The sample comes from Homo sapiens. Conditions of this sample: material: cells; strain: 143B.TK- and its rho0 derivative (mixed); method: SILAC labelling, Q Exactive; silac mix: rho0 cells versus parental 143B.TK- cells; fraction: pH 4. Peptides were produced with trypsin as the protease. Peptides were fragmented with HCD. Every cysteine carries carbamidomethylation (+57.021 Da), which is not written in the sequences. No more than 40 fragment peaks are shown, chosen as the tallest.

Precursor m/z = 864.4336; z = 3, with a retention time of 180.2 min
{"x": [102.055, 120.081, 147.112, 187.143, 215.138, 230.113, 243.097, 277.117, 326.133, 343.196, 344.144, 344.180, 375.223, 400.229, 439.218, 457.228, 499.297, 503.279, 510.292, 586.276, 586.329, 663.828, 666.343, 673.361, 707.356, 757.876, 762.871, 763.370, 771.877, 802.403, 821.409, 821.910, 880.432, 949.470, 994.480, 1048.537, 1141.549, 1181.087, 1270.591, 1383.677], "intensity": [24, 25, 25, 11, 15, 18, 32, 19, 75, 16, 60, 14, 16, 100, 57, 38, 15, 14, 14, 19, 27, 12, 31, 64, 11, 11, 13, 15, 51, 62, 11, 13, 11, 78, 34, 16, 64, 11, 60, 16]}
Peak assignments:
400.229  y3
949.470  y8
673.361  y6
802.403  y7
771.877  b13++
586.329  y5
120.081  immonium F
102.055  immonium E
277.117  internal-FE
230.113  b2
343.196  b3
1048.537  y9
763.370  b13-NH3++
499.297  y4
215.138  internal-TL
510.292  b5-NH3
762.871  b13-H2O++
821.910  b14++ M+1
187.143  internal-TL-CO
821.409  b14++
1181.087  y20++
707.356  b12++
Best match: QTLLALEKEEEEEVFESSVPQR selected as M+1
Certainty: 0.90
Molecular formula: C112H180N28O42
Monoisotopic mass: 2589.2810 Da
Cleavages seen: 10 of 21
Protein: Mitotic checkpoint serine/threonine-protein kinase BUB1 beta (BUB1B, O60566)
Protein positions: 203-224
Species: Homo sapiens